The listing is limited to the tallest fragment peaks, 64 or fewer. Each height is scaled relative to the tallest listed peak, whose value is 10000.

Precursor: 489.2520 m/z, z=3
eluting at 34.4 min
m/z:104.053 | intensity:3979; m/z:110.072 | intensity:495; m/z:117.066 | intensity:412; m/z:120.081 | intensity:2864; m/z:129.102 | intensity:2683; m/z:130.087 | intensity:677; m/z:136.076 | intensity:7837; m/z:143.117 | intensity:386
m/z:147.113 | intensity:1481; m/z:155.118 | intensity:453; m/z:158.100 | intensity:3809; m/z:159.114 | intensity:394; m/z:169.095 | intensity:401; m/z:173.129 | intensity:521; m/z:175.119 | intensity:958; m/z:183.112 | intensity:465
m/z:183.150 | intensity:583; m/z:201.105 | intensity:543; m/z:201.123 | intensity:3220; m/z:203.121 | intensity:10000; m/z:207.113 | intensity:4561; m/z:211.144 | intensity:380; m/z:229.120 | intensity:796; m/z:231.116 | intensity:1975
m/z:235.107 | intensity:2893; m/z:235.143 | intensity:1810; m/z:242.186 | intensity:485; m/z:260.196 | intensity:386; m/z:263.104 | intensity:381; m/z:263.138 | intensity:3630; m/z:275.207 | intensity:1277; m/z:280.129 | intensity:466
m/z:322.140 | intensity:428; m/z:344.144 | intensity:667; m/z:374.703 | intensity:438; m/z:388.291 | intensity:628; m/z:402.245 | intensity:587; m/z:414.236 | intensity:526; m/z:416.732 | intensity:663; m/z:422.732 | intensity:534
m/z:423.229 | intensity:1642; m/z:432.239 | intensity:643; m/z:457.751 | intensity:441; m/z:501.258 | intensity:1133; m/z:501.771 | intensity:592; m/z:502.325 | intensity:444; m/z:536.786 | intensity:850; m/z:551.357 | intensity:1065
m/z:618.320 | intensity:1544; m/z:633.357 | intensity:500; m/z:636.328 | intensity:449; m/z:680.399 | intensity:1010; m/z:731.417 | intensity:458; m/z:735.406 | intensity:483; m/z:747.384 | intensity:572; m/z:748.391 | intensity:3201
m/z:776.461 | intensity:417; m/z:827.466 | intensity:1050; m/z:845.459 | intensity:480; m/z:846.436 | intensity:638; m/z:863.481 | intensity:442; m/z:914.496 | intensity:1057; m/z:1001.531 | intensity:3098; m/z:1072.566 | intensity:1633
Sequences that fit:
* MVYASSFEYLKK: 99%
Elemental formula: C69H104N14O19S | Error: +1.3 ppm | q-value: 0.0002 | Protein match: ADF-H domain-containing protein (PSYICH_LOCUS6932, A0A9P0CVM0) | Residues: 105-116 | Measured neutral mass: 1464.734 Da | Order not shown by the fragments: M1-V2
Marked peaks:
104.053 → imm M
120.081 → imm F
129.102 → y1-H2O+
130.087 → y1-NH3+
136.076 → imm Y
147.113 → y1+
203.121 → a2+
207.113 → internal YA-CO
231.116 → b2+
235.107 → internal YA
235.143 → internal VY-CO
242.186 → internal LK
263.138 → internal VY
275.207 → y2+
322.140 → internal YAS
388.291 → y3+
414.236 → y6++
457.751 → y7++
536.786 → y9++
551.357 → y4+
618.320 → y10++
680.399 → y5+
827.466 → y6+
914.496 → y7+
1001.531 → y8+
1072.566 → y9+

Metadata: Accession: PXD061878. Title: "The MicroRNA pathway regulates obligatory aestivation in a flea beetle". The specimen is from Psylliodes chrysocephalus. Experimental condition: material: whole body, adult females (pool of 4). Digest: trypsin. Setup: Q Exactive, HCD.